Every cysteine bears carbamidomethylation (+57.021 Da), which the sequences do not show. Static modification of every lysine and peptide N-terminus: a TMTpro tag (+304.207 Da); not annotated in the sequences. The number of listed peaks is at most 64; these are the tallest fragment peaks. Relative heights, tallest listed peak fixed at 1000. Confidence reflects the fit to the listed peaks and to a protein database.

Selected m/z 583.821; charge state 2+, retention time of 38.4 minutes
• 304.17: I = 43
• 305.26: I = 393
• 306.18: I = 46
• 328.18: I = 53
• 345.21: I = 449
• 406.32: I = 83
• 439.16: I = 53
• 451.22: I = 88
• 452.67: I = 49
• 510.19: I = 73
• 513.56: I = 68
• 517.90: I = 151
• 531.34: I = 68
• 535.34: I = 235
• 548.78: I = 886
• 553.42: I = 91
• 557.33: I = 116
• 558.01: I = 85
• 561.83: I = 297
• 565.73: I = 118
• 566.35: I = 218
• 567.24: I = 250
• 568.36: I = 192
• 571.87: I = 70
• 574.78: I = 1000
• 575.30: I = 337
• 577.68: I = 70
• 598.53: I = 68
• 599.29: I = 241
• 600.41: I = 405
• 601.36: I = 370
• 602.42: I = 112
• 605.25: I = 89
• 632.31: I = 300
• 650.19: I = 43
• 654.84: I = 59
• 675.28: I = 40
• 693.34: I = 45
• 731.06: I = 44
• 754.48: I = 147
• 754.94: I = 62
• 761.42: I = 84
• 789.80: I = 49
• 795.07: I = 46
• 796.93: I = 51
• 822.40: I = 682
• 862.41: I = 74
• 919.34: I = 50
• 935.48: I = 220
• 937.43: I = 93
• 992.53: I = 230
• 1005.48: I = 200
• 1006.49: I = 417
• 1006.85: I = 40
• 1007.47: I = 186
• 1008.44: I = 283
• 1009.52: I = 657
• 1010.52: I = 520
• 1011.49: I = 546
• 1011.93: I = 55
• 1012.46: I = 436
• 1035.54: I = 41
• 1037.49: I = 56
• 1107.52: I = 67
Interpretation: TEGTELGR
Probability correct: 0.99
Not ruled out: none close
Modifications: only the fixed ones | Theoretical neutral mass: 1165.6264 Da | From protein: HigA protein (Antitoxin to HigB) (KY5_1037, A0A291Q3J1) | Location: 2-9 | Measured neutral mass: 1165.627 Da | Residues the ladder does not order: none
Labelled peaks: y_3-NH3 = 328.18, y_3 = 345.21, b_1 = 406.32, b_2 = 535.34, y_5-H2O = 557.33, prec-H2O^2 = 574.78, y_5 = 575.30, y_6 = 632.31, b_4-H2O = 675.28, b_4 = 693.34, y_7 = 761.42, b_5 = 822.40, b_6 = 935.48, b_7 = 992.53

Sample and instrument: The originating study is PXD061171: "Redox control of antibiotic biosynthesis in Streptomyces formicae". The sample was sourced from Streptomyces formicae. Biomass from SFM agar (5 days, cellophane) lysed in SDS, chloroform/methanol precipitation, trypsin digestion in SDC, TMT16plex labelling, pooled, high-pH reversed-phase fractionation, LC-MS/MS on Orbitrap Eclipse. Experimental condition: material: whole-cell biomass; medium: SFM agar; time: 5 days growth. The protease here was trypsin. Instrument and fragmentation method: Orbitrap Eclipse, CID. MS2 resolution: low (0.5 m/z tolerance).